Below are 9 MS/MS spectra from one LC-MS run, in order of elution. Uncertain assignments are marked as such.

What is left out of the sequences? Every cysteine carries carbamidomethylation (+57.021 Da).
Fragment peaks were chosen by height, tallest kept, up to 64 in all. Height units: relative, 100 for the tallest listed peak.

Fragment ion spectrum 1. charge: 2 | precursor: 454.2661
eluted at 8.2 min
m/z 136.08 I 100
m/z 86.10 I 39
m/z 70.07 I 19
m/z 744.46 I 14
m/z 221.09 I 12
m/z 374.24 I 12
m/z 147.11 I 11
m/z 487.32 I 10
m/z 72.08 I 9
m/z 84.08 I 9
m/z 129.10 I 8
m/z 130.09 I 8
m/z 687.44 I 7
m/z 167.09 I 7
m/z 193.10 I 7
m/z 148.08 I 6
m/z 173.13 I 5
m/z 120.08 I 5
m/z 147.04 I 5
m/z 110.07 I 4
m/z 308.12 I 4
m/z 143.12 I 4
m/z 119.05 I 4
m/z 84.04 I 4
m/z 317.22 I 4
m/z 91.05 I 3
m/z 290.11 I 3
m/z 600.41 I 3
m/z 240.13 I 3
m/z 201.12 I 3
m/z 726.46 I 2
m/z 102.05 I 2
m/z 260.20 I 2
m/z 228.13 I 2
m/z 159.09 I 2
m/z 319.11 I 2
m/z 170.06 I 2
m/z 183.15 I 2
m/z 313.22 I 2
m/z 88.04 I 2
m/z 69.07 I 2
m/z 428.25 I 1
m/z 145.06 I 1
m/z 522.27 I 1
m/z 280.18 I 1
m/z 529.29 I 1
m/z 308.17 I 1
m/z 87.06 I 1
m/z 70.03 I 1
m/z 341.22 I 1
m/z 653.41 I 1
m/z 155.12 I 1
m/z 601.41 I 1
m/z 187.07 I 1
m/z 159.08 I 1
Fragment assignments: no ion series assigned
Ranking: unknown

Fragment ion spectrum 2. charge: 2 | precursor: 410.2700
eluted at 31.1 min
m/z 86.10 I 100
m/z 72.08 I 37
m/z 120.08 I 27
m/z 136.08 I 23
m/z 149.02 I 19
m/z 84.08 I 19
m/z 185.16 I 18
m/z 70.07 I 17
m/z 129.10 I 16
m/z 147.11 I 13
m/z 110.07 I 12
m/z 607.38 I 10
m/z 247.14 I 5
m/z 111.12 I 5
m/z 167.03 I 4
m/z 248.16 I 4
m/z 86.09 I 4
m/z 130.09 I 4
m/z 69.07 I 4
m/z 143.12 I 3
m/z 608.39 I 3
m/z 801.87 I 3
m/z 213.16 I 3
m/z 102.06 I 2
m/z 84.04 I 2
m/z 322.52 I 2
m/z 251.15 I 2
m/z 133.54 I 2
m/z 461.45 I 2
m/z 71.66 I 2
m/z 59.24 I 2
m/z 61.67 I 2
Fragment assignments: no ion series assigned
Ranking: none found

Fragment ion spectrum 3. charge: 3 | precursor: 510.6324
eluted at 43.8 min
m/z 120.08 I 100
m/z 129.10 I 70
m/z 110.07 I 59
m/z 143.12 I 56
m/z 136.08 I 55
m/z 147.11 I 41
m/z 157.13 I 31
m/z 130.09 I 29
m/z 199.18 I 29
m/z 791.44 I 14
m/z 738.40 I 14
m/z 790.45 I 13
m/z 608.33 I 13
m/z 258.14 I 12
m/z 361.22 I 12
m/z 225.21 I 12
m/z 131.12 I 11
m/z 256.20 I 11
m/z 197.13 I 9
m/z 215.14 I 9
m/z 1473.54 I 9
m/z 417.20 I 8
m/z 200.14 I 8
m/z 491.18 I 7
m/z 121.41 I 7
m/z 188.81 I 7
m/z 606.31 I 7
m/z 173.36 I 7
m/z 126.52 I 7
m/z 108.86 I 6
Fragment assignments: no ion series assigned
Ranking: no confident match

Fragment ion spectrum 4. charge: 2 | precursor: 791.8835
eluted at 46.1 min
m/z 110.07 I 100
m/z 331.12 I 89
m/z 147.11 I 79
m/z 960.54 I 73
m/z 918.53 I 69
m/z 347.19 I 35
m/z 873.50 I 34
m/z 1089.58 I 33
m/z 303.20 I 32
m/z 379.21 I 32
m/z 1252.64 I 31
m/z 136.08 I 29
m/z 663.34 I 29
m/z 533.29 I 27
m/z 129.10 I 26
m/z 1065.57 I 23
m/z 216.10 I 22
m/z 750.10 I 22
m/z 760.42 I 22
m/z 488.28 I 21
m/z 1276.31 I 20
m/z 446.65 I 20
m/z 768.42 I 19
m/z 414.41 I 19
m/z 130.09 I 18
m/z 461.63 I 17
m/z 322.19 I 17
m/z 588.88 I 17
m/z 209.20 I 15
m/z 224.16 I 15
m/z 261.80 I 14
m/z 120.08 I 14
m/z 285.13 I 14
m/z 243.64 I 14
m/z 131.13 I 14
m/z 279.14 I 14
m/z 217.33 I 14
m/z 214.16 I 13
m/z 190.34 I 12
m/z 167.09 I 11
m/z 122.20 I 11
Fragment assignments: y1 (147.11), y3 (347.19), y5 (533.29), y7 (760.42), y8 (873.50), y1-H2O (129.10), y1-NH3 (130.09), Imm-Y (136.08)
Ranking:
- TSDYENLNLSVAEK - 0.85
Mods: none; Molecular formula: C67H107N17O27

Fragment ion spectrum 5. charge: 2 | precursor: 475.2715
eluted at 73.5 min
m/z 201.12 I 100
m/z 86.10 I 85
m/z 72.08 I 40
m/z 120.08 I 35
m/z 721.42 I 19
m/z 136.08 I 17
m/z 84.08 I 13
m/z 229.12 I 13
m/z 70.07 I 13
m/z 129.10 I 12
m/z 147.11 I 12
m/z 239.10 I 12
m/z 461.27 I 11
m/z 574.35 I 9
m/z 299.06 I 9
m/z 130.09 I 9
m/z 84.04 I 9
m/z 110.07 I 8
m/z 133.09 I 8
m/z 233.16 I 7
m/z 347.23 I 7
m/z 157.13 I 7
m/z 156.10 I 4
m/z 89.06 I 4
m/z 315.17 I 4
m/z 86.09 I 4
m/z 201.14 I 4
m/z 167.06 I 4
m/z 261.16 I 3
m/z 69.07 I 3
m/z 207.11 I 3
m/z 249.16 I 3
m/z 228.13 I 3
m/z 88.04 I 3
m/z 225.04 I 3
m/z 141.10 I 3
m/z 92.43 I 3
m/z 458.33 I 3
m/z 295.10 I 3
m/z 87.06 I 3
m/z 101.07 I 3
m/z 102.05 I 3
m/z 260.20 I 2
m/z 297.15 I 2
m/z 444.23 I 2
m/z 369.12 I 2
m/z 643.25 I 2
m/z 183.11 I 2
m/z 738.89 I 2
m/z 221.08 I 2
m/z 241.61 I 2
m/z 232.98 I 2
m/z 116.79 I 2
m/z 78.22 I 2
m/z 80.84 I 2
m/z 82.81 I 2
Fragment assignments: y1 (147.11), y2 (260.20), y3 (347.23), y4 (461.27), y5 (574.35), y6 (721.42), b2 (229.12), y1-H2O (129.10), y1-NH3 (130.09), a1 (88.04), a2 (201.12), internal-IN (228.13), internal-IF-CO (233.16), internal-IF (261.16), internal-INS-H2O (297.15), internal-INS (315.17), Imm-K-NH3 (84.08), Imm-L/I (86.10), Imm-N (87.06), Imm-F (120.08)
Ranking:
- DIFINSLK - 0.95
Mods: none; Molecular formula: C44H72N10O13

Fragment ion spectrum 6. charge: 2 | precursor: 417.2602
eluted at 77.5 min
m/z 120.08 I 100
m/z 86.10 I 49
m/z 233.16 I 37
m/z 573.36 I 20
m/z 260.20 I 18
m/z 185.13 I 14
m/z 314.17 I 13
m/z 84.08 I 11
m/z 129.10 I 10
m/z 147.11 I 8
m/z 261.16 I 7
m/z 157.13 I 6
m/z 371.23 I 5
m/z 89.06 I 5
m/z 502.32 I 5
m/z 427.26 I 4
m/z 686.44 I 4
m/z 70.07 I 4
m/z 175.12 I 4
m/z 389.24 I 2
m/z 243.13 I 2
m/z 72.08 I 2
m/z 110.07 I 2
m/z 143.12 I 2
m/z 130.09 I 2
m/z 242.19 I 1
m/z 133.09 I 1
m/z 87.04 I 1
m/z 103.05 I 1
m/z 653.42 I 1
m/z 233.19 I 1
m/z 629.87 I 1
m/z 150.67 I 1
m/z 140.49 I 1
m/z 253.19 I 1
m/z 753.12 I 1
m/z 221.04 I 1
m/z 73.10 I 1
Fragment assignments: y1 (147.11), y2 (260.20), y3 (389.24), y4 (502.32), y5 (573.36), y6 (686.44), b2 (261.16), y1-H2O (129.10), y1-NH3 (130.09), y2-H2O (242.19), y3-H2O (371.23), a2 (233.16), internal-LA-CO (157.13), internal-LA (185.13), internal-LE (243.13), internal-ALE (314.17), internal-LALE (427.26), Imm-K-NH3 (84.08), Imm-L/I (86.10), Imm-F (120.08)
Ranking:
- FLALELK - 0.98
Mods: none; Molecular formula: C41H68N8O10; Protein's organism: Helicobacter pylori

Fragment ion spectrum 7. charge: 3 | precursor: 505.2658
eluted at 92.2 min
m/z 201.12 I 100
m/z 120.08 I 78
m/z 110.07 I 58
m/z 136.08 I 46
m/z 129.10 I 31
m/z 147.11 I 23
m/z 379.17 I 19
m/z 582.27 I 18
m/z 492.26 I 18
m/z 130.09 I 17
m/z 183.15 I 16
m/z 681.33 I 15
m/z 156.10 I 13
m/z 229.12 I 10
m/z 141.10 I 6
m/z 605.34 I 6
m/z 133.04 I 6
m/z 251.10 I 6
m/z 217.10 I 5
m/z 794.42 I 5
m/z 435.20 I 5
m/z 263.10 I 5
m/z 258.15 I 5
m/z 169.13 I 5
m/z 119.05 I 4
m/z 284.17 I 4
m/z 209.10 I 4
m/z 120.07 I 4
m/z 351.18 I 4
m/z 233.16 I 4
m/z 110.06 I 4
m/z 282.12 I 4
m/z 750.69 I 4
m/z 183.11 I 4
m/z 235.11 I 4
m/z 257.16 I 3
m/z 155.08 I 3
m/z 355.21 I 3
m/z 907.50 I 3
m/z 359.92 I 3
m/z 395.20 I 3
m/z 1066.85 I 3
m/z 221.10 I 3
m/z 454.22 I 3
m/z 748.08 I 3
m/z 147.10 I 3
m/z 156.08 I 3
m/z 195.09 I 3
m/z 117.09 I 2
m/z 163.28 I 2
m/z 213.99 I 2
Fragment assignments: y1 (147.11), y3 (435.20), y4 (582.27), y5 (681.33), y6 (794.42), y7 (907.50), b2 (229.12), y1-H2O (129.10), y1-NH3 (130.09), y2-H2O (257.16), y2-NH3 (258.15), a2 (201.12), internal-PG (155.08), internal-GSH (282.12), internal-PGSH (379.17), internal-GSHL (395.20), internal-PGSHL (492.26), internal-PGSHLI (605.34), Imm-H (110.07), Imm-F (120.08), Imm-C(cam) (133.04)
Ranking:
- DIPGSHLIVFCQK - 0.99
Mods: only the fixed ones; Molecular formula: C68H108N18O19S

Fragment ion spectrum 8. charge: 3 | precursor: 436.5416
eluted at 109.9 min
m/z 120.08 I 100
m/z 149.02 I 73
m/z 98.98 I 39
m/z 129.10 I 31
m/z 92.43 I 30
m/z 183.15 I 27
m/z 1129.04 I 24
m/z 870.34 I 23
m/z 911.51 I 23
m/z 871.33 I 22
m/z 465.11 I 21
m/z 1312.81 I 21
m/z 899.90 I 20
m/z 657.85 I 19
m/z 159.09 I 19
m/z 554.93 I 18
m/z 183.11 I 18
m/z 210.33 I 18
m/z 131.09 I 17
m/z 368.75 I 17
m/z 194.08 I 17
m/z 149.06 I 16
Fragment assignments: y1-H2O (129.10), Imm-F (120.08)
Ranking:
- KLNFYCYGDK - 0.60

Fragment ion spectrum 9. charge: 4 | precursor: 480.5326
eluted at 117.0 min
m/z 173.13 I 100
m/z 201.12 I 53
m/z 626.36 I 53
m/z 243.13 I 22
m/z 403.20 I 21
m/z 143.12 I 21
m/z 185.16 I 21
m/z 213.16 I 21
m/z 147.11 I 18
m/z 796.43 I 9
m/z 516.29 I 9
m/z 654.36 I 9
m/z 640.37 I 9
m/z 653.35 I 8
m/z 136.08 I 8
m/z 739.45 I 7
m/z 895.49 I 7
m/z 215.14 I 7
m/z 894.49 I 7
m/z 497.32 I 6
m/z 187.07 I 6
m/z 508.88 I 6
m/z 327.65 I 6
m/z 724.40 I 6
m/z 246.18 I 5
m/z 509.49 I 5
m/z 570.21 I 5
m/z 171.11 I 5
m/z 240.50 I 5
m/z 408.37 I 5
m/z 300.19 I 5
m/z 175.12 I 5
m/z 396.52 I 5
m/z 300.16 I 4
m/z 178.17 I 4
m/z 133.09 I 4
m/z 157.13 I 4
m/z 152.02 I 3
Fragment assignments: y1 (147.11), y2 (246.18), y6 (640.37), b5 (497.32), b6 (626.36), b7 (739.45)
Ranking:
- IRAVGELLANELHSGLVK - 0.90
Mods: none; Molecular formula: C85H147N25O25; Protein's organism: Helicobacter pylori
Further peaks fit a co-eluting peptide: SLVLEVAAHLGGNR (3+), giving y1 (175.12), b2 (201.12), b3 (300.19), y4 (403.20), y5 (516.29), y6 (653.35), y9 (894.49)

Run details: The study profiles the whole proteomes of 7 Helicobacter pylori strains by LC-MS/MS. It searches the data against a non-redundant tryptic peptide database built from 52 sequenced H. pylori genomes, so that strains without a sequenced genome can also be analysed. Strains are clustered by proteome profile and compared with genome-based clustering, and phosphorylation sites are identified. Bacterial cell lysates digested with trypsin, with phosphopeptide analysis; LC-MS/MS on Q Exactive and TripleTOF 5600 instruments. Sample details: organism: Helicobacter pylori. For digestion, trypsin was used.